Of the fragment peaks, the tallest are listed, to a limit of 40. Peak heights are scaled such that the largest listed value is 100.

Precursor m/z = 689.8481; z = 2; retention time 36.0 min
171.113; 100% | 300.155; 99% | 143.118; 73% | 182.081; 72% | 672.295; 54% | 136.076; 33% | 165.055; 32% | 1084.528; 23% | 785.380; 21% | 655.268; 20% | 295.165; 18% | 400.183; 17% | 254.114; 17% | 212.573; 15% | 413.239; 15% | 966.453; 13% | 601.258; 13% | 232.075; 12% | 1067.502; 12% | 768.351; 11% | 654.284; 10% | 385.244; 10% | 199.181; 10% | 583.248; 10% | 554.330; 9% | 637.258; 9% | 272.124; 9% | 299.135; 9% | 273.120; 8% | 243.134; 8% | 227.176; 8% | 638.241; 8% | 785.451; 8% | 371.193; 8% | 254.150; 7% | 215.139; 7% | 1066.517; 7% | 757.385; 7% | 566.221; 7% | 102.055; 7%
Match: GIELPSNTSNAIY
Probability correct: 90%
Theoretical neutral mass: 1377.6776 Da | Error: +2.9 ppm | Bond coverage: 5 of 12 | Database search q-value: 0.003 | Observed mass: 1377.682 Da | Order taken from the database: G1-I2, P5-A11
Fragment assignments:
171.113 → b2
300.155 → b3
143.118 → a2
182.081 → y1
136.076 → immonium Y
1084.528 → b11
295.165 → y2
400.183 → internal-PSNT
413.239 → b4
966.453 → y9
601.258 → internal-PSNTSN
1067.502 → b11-NH3
385.244 → a4
299.135 → internal-PSN
273.120 → internal-SNA
243.134 → internal-IE
215.139 → internal-IE-CO
1066.517 → b11-H2O
102.055 → immonium E

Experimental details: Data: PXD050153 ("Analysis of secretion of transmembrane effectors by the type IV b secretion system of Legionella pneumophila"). Source species: Legionella pneumophila. Proteolytic enzyme: trypsin. Instrument: Q Exactive, HCD.